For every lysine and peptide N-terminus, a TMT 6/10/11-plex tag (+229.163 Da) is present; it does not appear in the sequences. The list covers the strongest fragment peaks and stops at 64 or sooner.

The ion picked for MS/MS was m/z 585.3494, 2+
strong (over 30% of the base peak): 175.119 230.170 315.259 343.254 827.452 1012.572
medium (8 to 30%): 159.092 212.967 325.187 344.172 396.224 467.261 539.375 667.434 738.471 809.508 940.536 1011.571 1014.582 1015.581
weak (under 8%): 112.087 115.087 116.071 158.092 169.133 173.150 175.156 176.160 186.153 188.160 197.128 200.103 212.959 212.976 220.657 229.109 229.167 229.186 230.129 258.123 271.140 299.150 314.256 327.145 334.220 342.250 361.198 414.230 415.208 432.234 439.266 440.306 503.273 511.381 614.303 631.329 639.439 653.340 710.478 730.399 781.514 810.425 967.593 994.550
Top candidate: LPVQAAWR
Reliability: 99%
Elemental formula: C52[13C]4H89N14[15N]O12
Monoisotopic mass: 1168.6920 Da
Precursor mass error: -6.6 ppm
Share of listed intensity explained: 76%
Assigned peaks: {"175.119": "y1", "361.198": "y2", "432.234": "y3", "503.273": "y4", "631.329": "y5", "730.399": "y6", "827.452": "y7", "414.230": "y7++", "343.254": "b1", "440.306": "b2", "539.375": "b3", "667.434": "b4", "738.471": "b5", "809.508": "b6", "158.092": "y1-NH3", "344.172": "y2-NH3", "415.208": "y3-NH3", "614.303": "y5-NH3", "810.425": "y7-NH3", "315.259": "a1", "511.381": "a3", "639.439": "a4", "710.478": "a5", "781.514": "a6", "169.133": "internal PV-CO", "197.128": "internal PV", "200.103": "internal QA", "230.129": "internal AW-CO", "258.123": "internal AW", "271.140": "internal QAA", "325.187": "internal PVQ", "396.224": "internal PVQA", "467.261": "internal PVQAA", "653.340": "internal PVQAAW", "112.087": "R-NH3 immonium", "159.092": "W immonium", "230.170": "tag ion"}

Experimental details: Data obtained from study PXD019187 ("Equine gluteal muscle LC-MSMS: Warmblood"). In terms of species, the sample is from Equus caballus. The sample: strain: Warmblood; material: gluteus medius muscle; mixed groups: myofibrillar myopathy and control horses in one TMT10 set; extract: RIPA buffer protein extract, tryptic peptides. Cleaved with trypsin. MS instrument: Q Exactive HF.